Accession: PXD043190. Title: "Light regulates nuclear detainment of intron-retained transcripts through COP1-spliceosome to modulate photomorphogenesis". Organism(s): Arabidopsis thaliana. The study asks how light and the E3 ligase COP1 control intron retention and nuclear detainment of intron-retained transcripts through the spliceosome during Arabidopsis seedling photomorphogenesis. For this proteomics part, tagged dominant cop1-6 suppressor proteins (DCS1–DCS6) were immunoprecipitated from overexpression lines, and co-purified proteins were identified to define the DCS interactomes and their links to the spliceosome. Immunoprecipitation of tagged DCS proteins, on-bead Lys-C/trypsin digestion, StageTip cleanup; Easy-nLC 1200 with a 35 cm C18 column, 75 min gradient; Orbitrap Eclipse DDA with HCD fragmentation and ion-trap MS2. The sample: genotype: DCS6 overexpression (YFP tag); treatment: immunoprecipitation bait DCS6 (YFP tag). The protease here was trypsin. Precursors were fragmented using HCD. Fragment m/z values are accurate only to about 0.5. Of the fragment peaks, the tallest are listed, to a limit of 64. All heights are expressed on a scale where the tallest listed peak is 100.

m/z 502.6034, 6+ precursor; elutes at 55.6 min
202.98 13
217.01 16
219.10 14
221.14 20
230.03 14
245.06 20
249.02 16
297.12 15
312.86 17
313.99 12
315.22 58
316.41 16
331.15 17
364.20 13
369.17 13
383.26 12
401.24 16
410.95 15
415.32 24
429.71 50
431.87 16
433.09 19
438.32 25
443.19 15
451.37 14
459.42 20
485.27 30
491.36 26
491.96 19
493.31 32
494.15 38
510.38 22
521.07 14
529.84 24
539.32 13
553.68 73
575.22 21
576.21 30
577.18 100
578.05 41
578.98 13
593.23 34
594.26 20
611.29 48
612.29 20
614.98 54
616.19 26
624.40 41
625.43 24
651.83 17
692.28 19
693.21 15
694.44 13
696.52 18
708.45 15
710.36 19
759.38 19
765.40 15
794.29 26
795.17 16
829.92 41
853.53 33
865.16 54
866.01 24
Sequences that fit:
1) QHDETVTNDEIAADLKEHVIKPVIPAK 99%
PTMs: none
Molecular formula: C132H216N36O44
Monoisotopic mass: 3009.5771 Da
Mass error: -0.1 ppm
Share of listed intensity explained: 39%
Cleavages seen: 7 of 26
Observed mass: 3009.577 Da
Termini: one end was not made by the enzyme
Order taken from the database: Q1-T5, T7-E10, A13-K21, P22-I24, P25-K27
Peak identities:
202.98 13 unknown
217.01 16 unknown
219.10 14 unknown
221.14 20 unknown
230.03 14 unknown
245.06 20 unknown
249.02 16 unknown
297.12 15 unknown
312.86 17 unknown
313.99 12 unknown
315.22 58 y3
316.41 16 unknown
331.15 17 unknown
364.20 13 b3-17
369.17 13 unknown
383.26 12 unknown
401.24 16 unknown
410.95 15 unknown
415.32 24 unknown
429.71 50 unknown
431.87 16 unknown
433.09 19 unknown
438.32 25 unknown
443.19 15 unknown
451.37 14 unknown
459.42 20 unknown
485.27 30 unknown
491.36 26 unknown
491.96 19 unknown
493.31 32 unknown
494.15 38 unknown
510.38 22 y5-17 or b4
521.07 14 unknown
529.84 24 unknown
539.32 13 unknown
553.68 73 y15^3
575.22 21 unknown
576.21 30 unknown
577.18 100 y16^3
578.05 41 unknown
578.98 13 unknown
593.23 34 b5-18
594.26 20 unknown
611.29 48 b5
612.29 20 b5 iso1
614.98 54 y17^3
616.19 26 unknown
624.40 41 y6
625.43 24 unknown
651.83 17 unknown
692.28 19 b6-18
693.21 15 unknown
694.44 13 unknown
696.52 18 unknown
708.45 15 unknown
710.36 19 b6
759.38 19 unknown
765.40 15 unknown
794.29 26 y14^2 or b7-17
795.17 16 unknown
829.92 41 y15^2
853.53 33 unknown
865.16 54 y16^2
866.01 24 unknown